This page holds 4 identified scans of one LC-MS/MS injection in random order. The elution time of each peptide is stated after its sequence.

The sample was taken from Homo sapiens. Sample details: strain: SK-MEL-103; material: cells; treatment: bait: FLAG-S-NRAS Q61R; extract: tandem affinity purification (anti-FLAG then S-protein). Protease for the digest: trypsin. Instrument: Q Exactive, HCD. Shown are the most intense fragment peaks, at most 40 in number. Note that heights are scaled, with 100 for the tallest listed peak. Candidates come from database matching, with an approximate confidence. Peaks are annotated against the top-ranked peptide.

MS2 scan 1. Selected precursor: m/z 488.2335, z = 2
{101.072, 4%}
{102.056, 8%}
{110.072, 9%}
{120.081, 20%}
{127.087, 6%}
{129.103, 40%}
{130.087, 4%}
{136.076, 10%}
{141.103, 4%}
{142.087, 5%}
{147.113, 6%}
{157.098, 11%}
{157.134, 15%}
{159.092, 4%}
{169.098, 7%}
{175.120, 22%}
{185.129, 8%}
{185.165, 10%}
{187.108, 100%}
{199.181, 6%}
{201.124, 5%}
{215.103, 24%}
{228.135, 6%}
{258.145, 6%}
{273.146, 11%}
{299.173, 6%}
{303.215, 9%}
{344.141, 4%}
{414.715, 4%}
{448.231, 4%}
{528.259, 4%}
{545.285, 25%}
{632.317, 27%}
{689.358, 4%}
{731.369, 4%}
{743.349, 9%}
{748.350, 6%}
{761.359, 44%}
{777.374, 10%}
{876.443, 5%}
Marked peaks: 175.120 is y1 | 448.231 is y3 | 545.285 is y4 | 273.146 is y4^2 | 632.317 is y5 | 761.359 is y6 | 215.103 is b2 | 528.259 is y4-17 | 743.349 is y6-18 | 187.108 is a2 | 102.056 is imm. E | 159.092 is imm. W
Best hit: DVESPSWR
ID confidence: 0.99
RT: 38.2 min

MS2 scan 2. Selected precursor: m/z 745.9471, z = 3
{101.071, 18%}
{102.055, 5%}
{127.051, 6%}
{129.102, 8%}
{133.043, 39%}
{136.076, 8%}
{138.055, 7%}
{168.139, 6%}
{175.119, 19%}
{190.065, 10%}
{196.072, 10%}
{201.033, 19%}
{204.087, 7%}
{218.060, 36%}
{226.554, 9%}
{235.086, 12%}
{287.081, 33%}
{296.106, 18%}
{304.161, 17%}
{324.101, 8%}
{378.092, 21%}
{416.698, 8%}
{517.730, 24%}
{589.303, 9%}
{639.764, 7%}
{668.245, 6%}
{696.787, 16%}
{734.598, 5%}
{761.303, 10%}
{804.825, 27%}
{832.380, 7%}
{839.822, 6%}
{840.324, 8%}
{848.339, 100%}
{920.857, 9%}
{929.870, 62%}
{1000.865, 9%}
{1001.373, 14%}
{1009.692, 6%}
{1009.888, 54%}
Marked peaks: 175.119 is y1 | 304.161 is y2 | 589.303 is y4 | 832.380 is y6 | 416.698 is y6^2 | 517.730 is y8^2 | 639.764 is y10^2 | 696.787 is y11^2 | 761.303 is y12^2 | 804.825 is y13^2 | 848.339 is y14^2 | 929.870 is y15^2 | 1009.888 is y16^2 | 218.060 is b2 | 378.092 is b3 | 839.822 is y14-17^2 | 920.857 is y15-18^2 | 1000.865 is y16-18^2 | 1001.373 is y16-17^2 | 190.065 is a2 | 296.106 is int. C[Carbamidomethyl]Y-28 | 324.101 is int. C[Carbamidomethyl]Y | 101.071 is imm. Q | 102.055 is imm. E | 133.043 is imm. C(cam) | 136.076 is imm. Y | 840.324 is y14-17^2 isotope
Best hit: GC[Carbamidomethyl]C[Carbamidomethyl]YSSENEDSDQDREER
ID confidence: 0.99
RT: 25.3 min

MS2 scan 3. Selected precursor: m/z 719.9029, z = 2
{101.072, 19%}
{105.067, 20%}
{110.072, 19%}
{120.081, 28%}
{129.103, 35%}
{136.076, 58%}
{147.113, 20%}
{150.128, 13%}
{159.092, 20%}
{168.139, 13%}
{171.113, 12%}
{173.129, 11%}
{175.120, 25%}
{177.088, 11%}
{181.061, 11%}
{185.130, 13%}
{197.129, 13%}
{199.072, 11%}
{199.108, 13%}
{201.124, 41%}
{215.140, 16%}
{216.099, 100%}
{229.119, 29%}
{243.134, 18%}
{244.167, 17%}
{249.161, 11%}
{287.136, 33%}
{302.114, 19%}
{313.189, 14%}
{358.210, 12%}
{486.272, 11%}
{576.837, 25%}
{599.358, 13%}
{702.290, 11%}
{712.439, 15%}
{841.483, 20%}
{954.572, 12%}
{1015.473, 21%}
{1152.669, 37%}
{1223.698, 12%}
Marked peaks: 147.113 is y1 | 244.167 is y2 | 358.210 is y3 | 486.272 is y4 | 599.358 is y5 | 712.439 is y6 | 841.483 is y7 | 954.572 is y8 | 1152.669 is y10 | 576.837 is y10^2 | 1223.698 is y11 | 216.099 is b2 | 287.136 is b3 | 129.103 is y1-18 | 199.072 is b2-17 | 101.072 is imm. Q
Best hit: SQAPTLELLQNPK
ID confidence: 0.99
RT: 52.6 min

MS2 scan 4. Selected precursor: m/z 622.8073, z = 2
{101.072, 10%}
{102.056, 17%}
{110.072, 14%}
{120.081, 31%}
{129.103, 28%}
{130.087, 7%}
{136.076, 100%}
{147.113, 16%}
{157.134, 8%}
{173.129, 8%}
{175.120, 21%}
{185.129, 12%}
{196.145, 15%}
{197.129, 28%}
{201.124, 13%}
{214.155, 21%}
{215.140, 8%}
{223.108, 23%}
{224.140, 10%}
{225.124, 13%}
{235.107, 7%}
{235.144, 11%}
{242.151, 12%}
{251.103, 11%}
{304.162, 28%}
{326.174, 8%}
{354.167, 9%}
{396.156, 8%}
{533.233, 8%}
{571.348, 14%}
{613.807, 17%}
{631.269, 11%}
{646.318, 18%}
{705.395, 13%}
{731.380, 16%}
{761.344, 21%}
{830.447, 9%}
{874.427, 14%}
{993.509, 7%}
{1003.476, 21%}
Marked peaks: 175.120 is y1 | 304.162 is y2 | 533.233 is y4 | 646.318 is y5 | 761.344 is y6 | 874.427 is y7 | 1003.476 is y8 | 242.151 is b2 | 224.140 is b2-18 | 225.124 is b2-17 | 354.167 is b3-17 | 101.072 is a1 | 214.155 is a2 | 613.807 is precursor-18^2 | 102.056 is imm. E
Best hit: QLELDLNDER
ID confidence: 0.90
Likely also present: YSYVC[Carbamidomethyl]PDLVK, charge 2, m/z 622.31; its peaks: 147.113 is y1 | 251.103 is b2 | 571.348 is y5 | 731.380 is y6 | 830.447 is y7 | 993.509 is y8
RT: 49.2 min